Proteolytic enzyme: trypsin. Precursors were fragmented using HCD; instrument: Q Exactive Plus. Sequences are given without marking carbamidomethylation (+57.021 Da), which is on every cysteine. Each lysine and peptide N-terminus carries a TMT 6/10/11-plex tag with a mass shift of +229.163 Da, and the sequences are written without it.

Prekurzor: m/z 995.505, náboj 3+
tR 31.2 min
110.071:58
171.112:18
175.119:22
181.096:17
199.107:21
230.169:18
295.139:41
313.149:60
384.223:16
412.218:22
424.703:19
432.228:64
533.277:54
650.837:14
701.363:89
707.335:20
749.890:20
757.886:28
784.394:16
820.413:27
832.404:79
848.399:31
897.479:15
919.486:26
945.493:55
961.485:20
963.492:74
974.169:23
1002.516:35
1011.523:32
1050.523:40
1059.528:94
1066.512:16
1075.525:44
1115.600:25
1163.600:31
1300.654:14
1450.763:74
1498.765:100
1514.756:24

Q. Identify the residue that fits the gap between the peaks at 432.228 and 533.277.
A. The step is 101.049; threonine (T) has residue mass 101.048 and matches it.

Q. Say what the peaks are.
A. {"110.071": "imm. H", "171.112": "int. TP-CO", "175.119": "y1", "181.096": "int. TP-H2O", "199.107": "int. TP", "230.169": "cleaved tag", "295.139": "int. NPT-H2O", "313.149": "int. NPT", "412.218": "int. PTNV", "432.228": "b2", "533.277": "b3", "650.837": "y10(2+)", "701.363": "b5", "707.335": "y5", "749.890": "y12(2+)", "820.413": "y6", "848.399": "b6", "919.486": "y7", "961.485": "b7", "974.169": "precursor-CH4SO(3+)", "1011.523": "b8-CH4SO", "1050.523": "y8", "1075.525": "b8", "1163.600": "y9", "1300.654": "y10", "1498.765": "y12"}

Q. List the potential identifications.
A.
- SDTPAM[Oxidation]LNPTNVPTHLMVLCCVLR | 98%

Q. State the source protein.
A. Family with sequence similarity 120 member C (FAM120C, A0A8V1AA09), residues 674 to 697.

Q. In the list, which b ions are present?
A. b2, b3, b5, b6, b7 and b8.

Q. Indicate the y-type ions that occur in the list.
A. y1, y5, y6, y7, y8, y9, y10 and y12.